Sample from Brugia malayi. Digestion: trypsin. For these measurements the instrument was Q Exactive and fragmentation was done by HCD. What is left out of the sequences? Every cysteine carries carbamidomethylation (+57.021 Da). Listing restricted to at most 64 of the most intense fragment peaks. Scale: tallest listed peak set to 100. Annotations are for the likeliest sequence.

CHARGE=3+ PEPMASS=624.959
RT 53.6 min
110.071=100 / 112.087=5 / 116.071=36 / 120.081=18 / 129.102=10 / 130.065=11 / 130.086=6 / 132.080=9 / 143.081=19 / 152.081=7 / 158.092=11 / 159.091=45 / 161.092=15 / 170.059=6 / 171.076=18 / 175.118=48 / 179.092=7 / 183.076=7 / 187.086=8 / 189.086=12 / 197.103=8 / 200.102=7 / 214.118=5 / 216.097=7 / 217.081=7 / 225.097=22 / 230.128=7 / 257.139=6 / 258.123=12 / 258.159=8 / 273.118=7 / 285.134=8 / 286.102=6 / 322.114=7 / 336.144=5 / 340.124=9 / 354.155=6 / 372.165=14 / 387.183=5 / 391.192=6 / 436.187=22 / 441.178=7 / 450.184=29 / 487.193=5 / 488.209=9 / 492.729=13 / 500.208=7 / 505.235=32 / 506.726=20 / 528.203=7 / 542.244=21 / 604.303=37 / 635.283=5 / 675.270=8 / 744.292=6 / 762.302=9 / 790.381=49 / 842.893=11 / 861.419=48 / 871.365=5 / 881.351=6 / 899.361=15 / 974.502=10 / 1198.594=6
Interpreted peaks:
y1: 175.118
y3: 391.192
y4: 505.235
y5: 604.303
y6: 790.381
y7: 861.419
y8: 974.502
y10: 1198.594
y14(2+): 842.893
b2: 189.086
b5: 528.203
b6: 675.270
b7: 762.302
b8: 899.361
b8(2+): 450.184
b9(2+): 506.726
b10(2+): 542.244
b11(2+): 635.283
y1-NH3: 158.092
y2-NH3: 273.118
y4-NH3: 488.209
y6-NH3(2+): 387.183
b2-H2O: 171.076
b3-H2O: 286.102
b7-H2O: 744.292
b8-H2O: 881.351
b8-H2O(2+): 441.178
a2: 161.092
a5: 500.208
a8: 871.365
int SH-CO: 197.103
int VN: 214.118
int NT: 216.097
int TD: 217.081
int SH: 225.097
int AW-CO: 230.128
int HF-CO: 257.139
int AW: 258.123
int HF: 285.134
int DSH-H2O: 322.114
int DSH: 340.124
int SHF-H2O: 354.155
int SHF: 372.165
int DSHF: 487.193
immonium H: 110.071
immonium R-NH3: 112.087
immonium F: 120.081
immonium W: 159.091
Candidate peptides:
- STDSHFSHLAWVNTDR | near certain, 99%
Intensity explained: 81% | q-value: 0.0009 | Measured neutral mass: 1871.855 Da | Peptide ends: one end was not made by the enzyme | Order taken from the database: S1-T2, D3-H5, T14-D15